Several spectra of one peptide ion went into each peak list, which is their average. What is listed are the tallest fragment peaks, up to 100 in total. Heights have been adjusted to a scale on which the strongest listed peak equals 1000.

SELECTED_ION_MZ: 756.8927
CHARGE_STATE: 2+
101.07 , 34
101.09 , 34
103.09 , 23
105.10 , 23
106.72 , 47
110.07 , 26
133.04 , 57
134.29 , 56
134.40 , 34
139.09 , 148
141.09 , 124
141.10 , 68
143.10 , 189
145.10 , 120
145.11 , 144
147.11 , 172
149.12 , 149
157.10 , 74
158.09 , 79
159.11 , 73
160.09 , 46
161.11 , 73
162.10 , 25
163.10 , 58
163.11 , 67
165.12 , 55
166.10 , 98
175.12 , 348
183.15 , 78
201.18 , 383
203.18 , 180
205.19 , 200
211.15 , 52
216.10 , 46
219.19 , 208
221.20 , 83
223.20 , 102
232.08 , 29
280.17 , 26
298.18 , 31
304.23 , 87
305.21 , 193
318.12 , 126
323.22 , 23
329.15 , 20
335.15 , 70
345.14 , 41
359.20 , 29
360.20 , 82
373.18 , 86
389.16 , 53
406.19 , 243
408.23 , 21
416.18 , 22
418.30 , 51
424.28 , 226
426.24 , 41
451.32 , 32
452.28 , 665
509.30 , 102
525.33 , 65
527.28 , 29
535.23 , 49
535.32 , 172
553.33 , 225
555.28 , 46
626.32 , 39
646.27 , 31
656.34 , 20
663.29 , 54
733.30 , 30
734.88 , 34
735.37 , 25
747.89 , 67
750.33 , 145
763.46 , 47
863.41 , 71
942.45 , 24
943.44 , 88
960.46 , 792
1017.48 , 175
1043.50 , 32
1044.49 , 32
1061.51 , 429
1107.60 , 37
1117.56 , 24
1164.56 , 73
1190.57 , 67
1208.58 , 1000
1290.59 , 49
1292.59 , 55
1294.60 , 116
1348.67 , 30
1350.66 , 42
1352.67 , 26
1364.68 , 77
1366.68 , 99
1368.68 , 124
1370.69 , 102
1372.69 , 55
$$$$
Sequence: [iTRAQ8plex]-FTPLSQEAC[Carbamidomethyl]R
How sure: 99%
Theoretical neutral mass: 1511.7709 Da | Bonds covered: 9 of 9 | Taxon: Escherichia coli | Order not fixed by the main ion series: none
What each peak is: 960.46 (y(8)), 452.28 (b(1)), 1061.51 (y(9)), 175.12 (y(1)), 406.19 (y(3)), 424.28 (a(1)), 553.33 (b(2)), 305.21 (intact tag), 535.32 (b(2)-H2O), 750.33 (y(6)), 318.12 (y(2)-NH3), 943.44 (y(8)-NH3), 158.09 (y(1)-NH3), 863.41 (y(7)), 335.15 (y(2)), 747.89 (precursor-H2O++), 525.33 (a(2)), 133.04 (imm(C(cam))), 663.29 (y(5)), 389.16 (y(3)-NH3), 535.23 (y(4)), 763.46 (b(4)), 555.28 (internal PLSQE), 426.24 (internal PLSQ), 345.14 (internal SQE), 626.32 (internal PLSQEA), 1107.60 (b(7)), 101.07 (imm(Q)), 1044.49 (y(9)-NH3), 1043.50 (y(9)-H2O), 298.18 (internal PLS), 646.27 (y(5)-NH3), 733.30 (y(6)-NH3), 280.17 (internal PLS-H2O), 942.45 (y(8)-H2O), 416.18 (internal SQEA), 329.15 (internal QEA)

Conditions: The specimen is from Escherichia coli. The peptide ions were fragmented by HCD.